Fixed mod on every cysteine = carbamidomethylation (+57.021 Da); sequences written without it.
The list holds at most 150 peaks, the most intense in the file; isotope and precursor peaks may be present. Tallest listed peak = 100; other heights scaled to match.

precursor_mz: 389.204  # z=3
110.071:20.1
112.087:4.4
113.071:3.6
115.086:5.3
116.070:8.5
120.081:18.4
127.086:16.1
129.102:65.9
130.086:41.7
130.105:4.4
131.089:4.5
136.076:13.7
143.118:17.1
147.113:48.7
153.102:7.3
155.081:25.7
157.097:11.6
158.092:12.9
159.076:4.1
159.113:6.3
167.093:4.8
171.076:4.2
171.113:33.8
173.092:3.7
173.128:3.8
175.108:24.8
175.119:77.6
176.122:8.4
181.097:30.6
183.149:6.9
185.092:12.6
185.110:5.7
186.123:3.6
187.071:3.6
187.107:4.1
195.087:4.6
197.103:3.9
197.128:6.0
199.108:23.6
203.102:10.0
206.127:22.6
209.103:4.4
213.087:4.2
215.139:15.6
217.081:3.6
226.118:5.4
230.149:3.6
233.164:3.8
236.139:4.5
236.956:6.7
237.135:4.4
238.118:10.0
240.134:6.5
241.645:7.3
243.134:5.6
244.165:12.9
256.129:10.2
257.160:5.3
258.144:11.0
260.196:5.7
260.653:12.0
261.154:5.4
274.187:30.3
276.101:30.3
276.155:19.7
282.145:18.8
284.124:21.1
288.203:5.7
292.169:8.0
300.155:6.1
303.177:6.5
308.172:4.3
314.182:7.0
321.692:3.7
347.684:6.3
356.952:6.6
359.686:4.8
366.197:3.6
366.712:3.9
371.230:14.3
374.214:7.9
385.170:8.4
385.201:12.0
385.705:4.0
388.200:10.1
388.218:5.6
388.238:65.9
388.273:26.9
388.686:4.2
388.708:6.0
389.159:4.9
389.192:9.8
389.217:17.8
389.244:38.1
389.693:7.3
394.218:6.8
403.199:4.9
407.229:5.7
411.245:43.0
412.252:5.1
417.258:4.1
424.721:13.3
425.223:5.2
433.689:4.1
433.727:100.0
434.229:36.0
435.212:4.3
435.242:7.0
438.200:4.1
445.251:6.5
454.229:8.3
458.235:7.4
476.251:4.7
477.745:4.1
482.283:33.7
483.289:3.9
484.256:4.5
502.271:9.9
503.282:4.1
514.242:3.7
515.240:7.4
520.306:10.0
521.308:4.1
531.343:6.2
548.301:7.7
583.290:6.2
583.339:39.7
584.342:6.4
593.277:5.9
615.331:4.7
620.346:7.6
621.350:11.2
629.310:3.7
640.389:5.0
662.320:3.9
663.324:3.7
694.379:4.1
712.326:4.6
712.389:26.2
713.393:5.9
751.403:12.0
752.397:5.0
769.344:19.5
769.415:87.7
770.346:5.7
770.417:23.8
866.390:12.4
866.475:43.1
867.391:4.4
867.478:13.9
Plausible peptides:
- PTTPGETAHVR - 99%
Chemical formula: C49H80N16O17
Protein: Carboxypeptidase A2 (CPA2, P48052)
Residues: 58-68
Species: Homo sapiens
Observed mass: 1164.590 Da
Stretches of unproven order: P1-T2
Explained peaks: 110.071 -> immonium H, 112.087 -> immonium R-NH3, 158.092 -> y1-NH3, 171.113 -> a2, 175.119 -> y1, 176.122 -> y1 iso1, 181.097 -> b2-H2O, 199.108 -> b2, 206.127 -> y3(2+), 238.118 -> int(TPG-H2O), 241.645 -> y4(2+), 256.129 -> int(TPG), 257.160 -> y2-NH3, 274.187 -> y2, 282.145 -> b3-H2O, 284.124 -> int(PGE), 292.169 -> y5(2+), 300.155 -> b3, 308.172 -> int(AHV), 347.684 -> y6-H2O(2+), 385.170 -> int(TPGE), 385.201 -> y7(2+), 385.705 -> y7(2+) iso1, 394.218 -> y3-NH3, 411.245 -> y3, 412.252 -> y3 iso1, 424.721 -> y8-H2O(2+), 425.223 -> y8-H2O(2+) iso1, 433.727 -> y8(2+), 434.229 -> y8(2+) iso1, 454.229 -> b5, 482.283 -> y4, 483.289 -> y4 iso1, 484.256 -> y9(2+)

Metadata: The sample under study is from Homo sapiens. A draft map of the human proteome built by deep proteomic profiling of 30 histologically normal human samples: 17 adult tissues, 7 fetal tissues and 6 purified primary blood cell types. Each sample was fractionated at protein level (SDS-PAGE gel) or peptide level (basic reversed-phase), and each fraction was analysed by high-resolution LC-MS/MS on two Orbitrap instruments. Sample details: clinical group: histologically normal; time: adult; material: pancreas; extract: SDS-PAGE gel protein fractionation; method: gel fractionation, LTQ Orbitrap Elite; fraction: 16. The data were collected using HCD fragmentation.